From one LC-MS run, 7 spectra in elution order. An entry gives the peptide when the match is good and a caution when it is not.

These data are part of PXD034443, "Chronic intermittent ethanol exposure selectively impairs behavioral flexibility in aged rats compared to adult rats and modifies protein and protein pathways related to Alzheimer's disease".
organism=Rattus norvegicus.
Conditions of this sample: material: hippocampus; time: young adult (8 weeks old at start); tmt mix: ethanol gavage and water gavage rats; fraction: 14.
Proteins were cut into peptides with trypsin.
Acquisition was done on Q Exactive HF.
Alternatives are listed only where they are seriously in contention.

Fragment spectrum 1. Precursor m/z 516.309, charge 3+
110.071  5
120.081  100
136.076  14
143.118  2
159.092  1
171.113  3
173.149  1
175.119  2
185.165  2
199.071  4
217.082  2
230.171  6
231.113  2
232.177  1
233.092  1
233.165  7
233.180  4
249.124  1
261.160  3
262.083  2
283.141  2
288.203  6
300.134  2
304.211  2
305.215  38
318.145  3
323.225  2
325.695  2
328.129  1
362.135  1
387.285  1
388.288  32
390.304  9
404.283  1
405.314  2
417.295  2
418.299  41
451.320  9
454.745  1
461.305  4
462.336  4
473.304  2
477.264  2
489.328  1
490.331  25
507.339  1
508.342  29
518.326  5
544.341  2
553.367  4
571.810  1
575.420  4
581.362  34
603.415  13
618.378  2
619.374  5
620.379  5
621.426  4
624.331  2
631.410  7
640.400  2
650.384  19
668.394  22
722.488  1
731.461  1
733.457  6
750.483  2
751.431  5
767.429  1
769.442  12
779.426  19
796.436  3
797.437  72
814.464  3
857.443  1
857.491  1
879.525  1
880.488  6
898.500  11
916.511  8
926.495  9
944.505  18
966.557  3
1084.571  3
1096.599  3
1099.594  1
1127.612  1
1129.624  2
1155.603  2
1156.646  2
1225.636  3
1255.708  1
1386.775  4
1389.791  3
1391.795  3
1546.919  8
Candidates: unknown

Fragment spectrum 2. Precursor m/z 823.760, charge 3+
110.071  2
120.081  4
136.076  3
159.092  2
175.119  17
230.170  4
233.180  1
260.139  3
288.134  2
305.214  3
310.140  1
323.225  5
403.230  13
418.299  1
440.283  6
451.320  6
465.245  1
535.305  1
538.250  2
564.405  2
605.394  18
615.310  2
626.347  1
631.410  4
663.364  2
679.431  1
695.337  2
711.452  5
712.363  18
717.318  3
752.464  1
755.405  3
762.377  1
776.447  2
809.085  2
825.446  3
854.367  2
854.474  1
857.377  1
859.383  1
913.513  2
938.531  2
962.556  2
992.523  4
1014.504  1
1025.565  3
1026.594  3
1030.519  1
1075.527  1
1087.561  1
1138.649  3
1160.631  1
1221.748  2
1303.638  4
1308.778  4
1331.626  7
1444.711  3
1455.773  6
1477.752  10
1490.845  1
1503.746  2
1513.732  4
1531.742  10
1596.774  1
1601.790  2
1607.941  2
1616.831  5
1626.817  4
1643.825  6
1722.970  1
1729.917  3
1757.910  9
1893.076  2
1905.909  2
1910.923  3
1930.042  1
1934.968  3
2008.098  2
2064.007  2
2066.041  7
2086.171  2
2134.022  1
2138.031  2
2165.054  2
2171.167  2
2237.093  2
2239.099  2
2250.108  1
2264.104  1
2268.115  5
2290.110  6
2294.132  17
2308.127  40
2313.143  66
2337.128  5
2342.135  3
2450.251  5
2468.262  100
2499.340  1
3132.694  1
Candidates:
#1 (+304.21)-TEQLTDSTEISLLPPDIDR with a sodium ion in place of a proton (+21.982 Da) (unlocalised) (highly likely)
Protein's organism: Rattus norvegicus
Fragment matches: 175.12 [y1]; 305.21 [cleaved tag]; 310.14 [int PPD]; 403.23 [y3]; 535.31 [b2]; 538.25 [int PPDID]; 615.31 [y5]; 663.36 [b3]; 695.34 [y6-17]; 712.36 [y6]; 776.45 [b4]; 825.45 [y7]; 938.53 [y8]; 992.52 [b6]; 1025.57 [y9]; 1138.65 [y10]; 1303.64 [a9]; 1331.63 [b9]; 1444.71 [b10]; 1477.75 [y13]; 1503.75 [a11]; 1513.73 [b11-18]; 1531.74 [b11]; 1626.82 [b12-18]; 1729.92 [a13]; 1757.91 [b13]; 1934.97 [y17]; 2064.01 [y18]

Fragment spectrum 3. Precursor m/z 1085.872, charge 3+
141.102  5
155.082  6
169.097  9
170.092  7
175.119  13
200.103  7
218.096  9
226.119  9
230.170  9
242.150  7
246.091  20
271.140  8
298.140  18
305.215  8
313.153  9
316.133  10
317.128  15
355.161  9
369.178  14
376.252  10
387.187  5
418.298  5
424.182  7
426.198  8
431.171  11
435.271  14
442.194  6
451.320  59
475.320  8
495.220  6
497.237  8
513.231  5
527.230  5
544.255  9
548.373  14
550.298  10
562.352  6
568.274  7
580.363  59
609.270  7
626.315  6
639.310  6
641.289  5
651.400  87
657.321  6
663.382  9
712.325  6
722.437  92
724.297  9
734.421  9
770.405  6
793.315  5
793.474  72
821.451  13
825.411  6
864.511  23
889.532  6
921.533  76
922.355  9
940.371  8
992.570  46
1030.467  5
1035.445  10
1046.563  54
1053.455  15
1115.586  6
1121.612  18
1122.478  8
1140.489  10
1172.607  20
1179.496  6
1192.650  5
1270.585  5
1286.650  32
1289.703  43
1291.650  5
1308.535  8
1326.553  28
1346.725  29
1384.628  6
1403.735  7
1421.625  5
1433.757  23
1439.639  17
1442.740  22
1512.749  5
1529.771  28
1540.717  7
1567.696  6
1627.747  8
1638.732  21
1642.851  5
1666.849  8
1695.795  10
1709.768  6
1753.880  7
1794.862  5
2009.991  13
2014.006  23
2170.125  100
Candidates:
#1 MTTFQDSELSGELQAALSGPAEAGAAAAEK(+304.21) (almost certain)
Protein's organism: Rattus norvegicus
Fragment matches: 141.10 [int PA-28]; 155.08 [int GP]; 169.10 [int PA]; 200.10 [int QA]; 226.12 [int GPA]; 242.15 [int LQ]; 271.14 [int QAA]; 298.14 [int PAE]; 305.22 [cleaved tag]; 313.15 [int SGPA]; 316.13 [b3-18]; 355.16 [int GPAE]; 369.18 [int PAEA]; 387.19 [int ELSG]; 426.20 [int PAEAG]; 451.32 [y1]; 497.24 [int PAEAGA]; 562.35 [y2-18]; 580.36 [y2]; 609.27 [b5]; 651.40 [y3]; 722.44 [y4]; 724.30 [b6]; 793.32 [b7-18]; 793.47 [y5]; 864.51 [y6]; 921.53 [y7]; 922.36 [b8-18]; 940.37 [b8]; 992.57 [y8]; 1035.45 [b9-18]; 1053.46 [b9]; 1121.61 [y9]; 1122.48 [b10-18]; 1140.49 [b10]; 1179.50 [b11-18]; 1192.65 [y10]; 1289.70 [y11]; 1308.54 [b12-18]; 1326.55 [b12]; 1346.73 [y12]; 1421.63 [b13-18]; 1433.76 [y13]; 1439.64 [b13]; 1567.70 [b14]; 1638.73 [b15]; 1709.77 [b16]

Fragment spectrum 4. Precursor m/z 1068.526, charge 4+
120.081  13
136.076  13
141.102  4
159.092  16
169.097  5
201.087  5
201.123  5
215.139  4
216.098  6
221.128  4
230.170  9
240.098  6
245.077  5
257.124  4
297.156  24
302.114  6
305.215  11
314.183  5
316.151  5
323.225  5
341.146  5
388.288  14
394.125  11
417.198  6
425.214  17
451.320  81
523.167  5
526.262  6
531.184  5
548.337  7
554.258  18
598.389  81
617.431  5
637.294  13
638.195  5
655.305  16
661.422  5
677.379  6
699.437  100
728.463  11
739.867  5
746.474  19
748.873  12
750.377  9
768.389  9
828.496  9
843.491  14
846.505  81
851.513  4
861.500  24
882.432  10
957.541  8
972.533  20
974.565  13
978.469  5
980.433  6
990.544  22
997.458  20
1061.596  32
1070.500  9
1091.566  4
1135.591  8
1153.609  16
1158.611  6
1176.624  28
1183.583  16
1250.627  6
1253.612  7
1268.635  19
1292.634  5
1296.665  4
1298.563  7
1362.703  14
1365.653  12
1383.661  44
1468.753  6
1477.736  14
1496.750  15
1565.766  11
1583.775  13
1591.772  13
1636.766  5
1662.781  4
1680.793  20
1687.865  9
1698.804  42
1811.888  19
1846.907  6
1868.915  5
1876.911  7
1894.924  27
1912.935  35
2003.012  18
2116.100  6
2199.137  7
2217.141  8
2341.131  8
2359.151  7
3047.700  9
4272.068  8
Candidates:
#1 EALK(+304.21)DEYDDLSDLTPAQQETLNDWDSQFTFK(+304.21) (almost certain)
Protein's organism: Rattus norvegicus
Fragment matches: 120.08 [imm. F]; 136.08 [imm. Y]; 141.10 [int PA-28]; 159.09 [imm. W]; 169.10 [int PA]; 201.09 [b2]; 201.12 [int LS]; 215.14 [int LT]; 216.10 [int SQ]; 245.08 [int DE]; 257.12 [int QQ]; 297.16 [int PAQ]; 302.11 [int DW]; 305.22 [cleaved tag]; 316.15 [int DLS]; 394.13 [int YDD]; 417.20 [int SDLT]; 425.21 [int PAQQ]; 451.32 [y1]; 523.17 [int DEYD]; 531.18 [int NDWD]; 548.34 [int K(+304.21)D]; 554.26 [int PAQQE]; 598.39 [y2]; 617.43 [int ALK(+304.21)]; 655.31 [int PAQQET]; 661.42 [int LK(+304.21)D]; 677.38 [int K(+304.21)DE]; 699.44 [y3]; 728.46 [b4-18]; 739.87 [b10-18^2+]; 746.47 [b4]; 748.87 [b10^2+]; 828.50 [y4-18]; 843.49 [b5-18]; 846.51 [y4]; 861.50 [b5]; 957.54 [y5-17]; 972.53 [b6-18]; 974.57 [y5]; 990.54 [b6]; 1061.60 [y6]; 1135.59 [b7-18]; 1153.61 [b7]; 1158.61 [y7-18]; 1176.62 [y7]; 1250.63 [b8-18]; 1268.64 [b8]; 1362.70 [y8]; 1365.65 [b9-18]; 1383.66 [b9]; 1468.75 [a10]; 1477.74 [y9]; 1496.75 [b10]; 1565.77 [b11-18]; 1583.78 [b11]; 1591.77 [y10]; 1680.79 [b12-18]; 1698.80 [b12]; 1811.89 [b13]; 1894.92 [b14-18]; 1912.94 [b14]; 2341.13 [y17-18]; 2359.15 [y17]

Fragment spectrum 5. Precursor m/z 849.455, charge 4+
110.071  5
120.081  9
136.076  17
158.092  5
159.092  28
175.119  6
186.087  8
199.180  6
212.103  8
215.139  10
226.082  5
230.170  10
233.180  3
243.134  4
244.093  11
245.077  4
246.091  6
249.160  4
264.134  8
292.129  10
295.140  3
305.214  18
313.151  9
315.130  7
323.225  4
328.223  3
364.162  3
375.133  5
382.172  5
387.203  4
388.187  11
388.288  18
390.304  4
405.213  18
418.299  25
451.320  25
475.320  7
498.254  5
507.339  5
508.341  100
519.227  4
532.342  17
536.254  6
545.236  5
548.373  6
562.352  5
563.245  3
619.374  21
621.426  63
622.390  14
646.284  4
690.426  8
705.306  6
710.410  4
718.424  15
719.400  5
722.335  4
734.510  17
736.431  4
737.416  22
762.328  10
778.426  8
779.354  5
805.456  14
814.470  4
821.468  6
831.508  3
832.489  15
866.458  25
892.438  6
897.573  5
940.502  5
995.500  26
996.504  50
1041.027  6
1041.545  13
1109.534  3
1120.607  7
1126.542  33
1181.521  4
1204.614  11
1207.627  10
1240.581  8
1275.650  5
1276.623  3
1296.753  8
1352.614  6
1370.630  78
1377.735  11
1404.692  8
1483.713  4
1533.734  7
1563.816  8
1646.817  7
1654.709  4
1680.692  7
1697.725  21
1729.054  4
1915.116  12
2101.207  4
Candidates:
#1 QYLMWGLSSDLWGEK(+304.21)PNTSYIIGK(+304.21) (almost certain)
Protein's organism: Rattus norvegicus
Fragment matches: 136.08 [imm. Y]; 159.09 [imm. W]; 264.13 [a2]; 292.13 [b2]; 295.14 [int PNT-18]; 305.21 [cleaved tag]; 313.15 [int PNT]; 387.20 [b3-18]; 388.19 [b3-17]; 405.21 [b3]; 451.32 [y1]; 508.34 [y2]; 519.23 [b4-17]; 536.25 [b4]; 563.25 [int PNTSY]; 619.37 [int GEK(+304.21)]; 621.43 [y3]; 705.31 [b5-17]; 722.34 [b5]; 734.51 [y4]; 762.33 [b6-17]; 779.35 [b6]; 805.46 [int WGEK(+304.21)]; 892.44 [b7]; 897.57 [y5]; 1041.03 [b15-18^2+]; 1181.52 [b10]; 1296.75 [y9]; 1729.05 [y10]; 1915.12 [y12]; 2101.21 [y13]

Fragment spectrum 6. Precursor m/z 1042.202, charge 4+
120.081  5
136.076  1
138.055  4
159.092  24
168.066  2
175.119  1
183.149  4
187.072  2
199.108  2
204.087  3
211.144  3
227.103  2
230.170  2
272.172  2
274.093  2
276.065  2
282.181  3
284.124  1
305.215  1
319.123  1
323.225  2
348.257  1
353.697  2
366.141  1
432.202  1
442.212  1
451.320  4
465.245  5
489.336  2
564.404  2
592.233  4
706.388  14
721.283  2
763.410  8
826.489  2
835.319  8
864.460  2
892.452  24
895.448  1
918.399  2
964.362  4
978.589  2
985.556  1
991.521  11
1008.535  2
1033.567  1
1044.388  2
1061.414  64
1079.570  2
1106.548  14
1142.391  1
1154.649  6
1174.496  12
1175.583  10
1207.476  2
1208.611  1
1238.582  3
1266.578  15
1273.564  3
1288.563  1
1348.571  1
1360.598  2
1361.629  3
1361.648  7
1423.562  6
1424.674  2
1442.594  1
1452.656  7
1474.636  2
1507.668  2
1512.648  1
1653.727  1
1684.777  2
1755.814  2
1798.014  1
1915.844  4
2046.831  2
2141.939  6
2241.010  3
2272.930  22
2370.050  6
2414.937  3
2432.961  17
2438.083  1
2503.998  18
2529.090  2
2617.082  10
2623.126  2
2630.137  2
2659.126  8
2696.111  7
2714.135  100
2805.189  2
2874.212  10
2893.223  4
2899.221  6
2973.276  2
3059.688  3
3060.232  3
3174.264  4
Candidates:
#1 (+304.21)-C(+57.02)LQGEVDC(+57.02)WPLAC(+57.02)PEVEC(+57.02)EFSVLPENEC(+57.02)C(+57.02)PR + a sodium ion in place of a proton (+21.982 Da) (site open) (highly likely)
Fragment matches: 120.08 [imm. F]; 159.09 [imm. W]; 175.12 [y1]; 183.15 [int PL-28]; 187.07 [int GE]; 199.11 [int PE-28]; 211.14 [int PL]; 227.10 [int PE]; 272.17 [y2]; 276.07 [int DC(+57.02)]; 282.18 [int PLA]; 305.22 [cleaved tag]; 432.20 [y3]; 442.21 [int PLAC(+57.02)]; 465.25 [b1]; 592.23 [y4]; 706.39 [b3]; 721.28 [y5]; 763.41 [b4]; 835.32 [y6]; 864.46 [a5]; 892.45 [b5]; 964.36 [y7]; 991.52 [b6]; 1044.39 [y8-17]; 1061.41 [y8]; 1106.55 [b7]; 1174.50 [y9]; 1238.58 [a8]; 1266.58 [b8]; 1273.56 [y10]; 1348.57 [y22-18^2+]; 1360.60 [y11]; 1452.66 [b9]; 1507.67 [y12]; 2046.83 [y16]; 2272.93 [y18]; 2370.05 [b17]; 2414.94 [y19-18]; 2432.96 [y19]; 2504.00 [y20]; 2617.08 [y21]; 2659.13 [b19]; 2696.11 [y22-18]; 2714.14 [y22]; 2893.22 [b21]; 3060.23 [y24]

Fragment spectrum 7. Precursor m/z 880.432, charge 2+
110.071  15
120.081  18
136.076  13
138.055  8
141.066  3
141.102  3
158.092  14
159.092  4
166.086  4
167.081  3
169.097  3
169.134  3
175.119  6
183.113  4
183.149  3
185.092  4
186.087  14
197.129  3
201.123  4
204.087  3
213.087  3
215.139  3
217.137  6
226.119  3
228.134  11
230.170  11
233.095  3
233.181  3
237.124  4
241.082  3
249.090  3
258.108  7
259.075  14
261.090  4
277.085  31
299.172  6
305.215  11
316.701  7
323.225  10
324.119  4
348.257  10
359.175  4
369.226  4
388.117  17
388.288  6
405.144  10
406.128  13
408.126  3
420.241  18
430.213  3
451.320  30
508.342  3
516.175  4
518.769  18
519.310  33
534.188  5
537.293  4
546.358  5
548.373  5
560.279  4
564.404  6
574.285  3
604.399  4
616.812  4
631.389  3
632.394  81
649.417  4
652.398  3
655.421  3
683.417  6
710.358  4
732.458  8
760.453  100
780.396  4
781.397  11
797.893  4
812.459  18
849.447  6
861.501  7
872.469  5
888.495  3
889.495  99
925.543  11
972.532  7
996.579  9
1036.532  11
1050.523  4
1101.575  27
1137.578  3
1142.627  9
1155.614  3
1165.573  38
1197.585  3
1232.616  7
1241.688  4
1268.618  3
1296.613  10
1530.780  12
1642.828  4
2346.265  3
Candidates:
#1 (+304.21)-DVLQEM(+15.99)EMLNAF (almost certain)
Protein's organism: Rattus norvegicus
Fragment matches: 120.08 [imm. F]; 158.09 [int NA-28]; 166.09 [y1]; 186.09 [int NA]; 228.13 [int LN]; 233.10 [int EM-28]; 237.12 [y2]; 249.09 [int EM(+15.99)-28]; 258.11 [int QE]; 259.08 [int EM(+15.99)-18]; 261.09 [int EM]; 277.09 [int EM(+15.99)]; 299.17 [int LNA]; 305.22 [cleaved tag]; 359.18 [int MLN]; 388.12 [int EM(+15.99)E-18]; 405.14 [int QEM(+15.99)]; 406.13 [int EM(+15.99)E]; 408.13 [int M(+15.99)EM]; 420.24 [b1]; 430.21 [int MLNA]; 519.31 [b2]; 534.19 [int QEM(+15.99)E]; 604.40 [a3]; 632.39 [b3]; 732.46 [a4]; 760.45 [b4]; 861.50 [a5]; 872.47 [b5-17]; 889.50 [b5]; 972.53 [b6-64]; 1036.53 [b6]; 1101.58 [b7-64]; 1137.58 [a7]; 1165.57 [b7]; 1232.62 [b8-64]; 1268.62 [a8]; 1296.61 [b8]; 1530.78 [b11-64]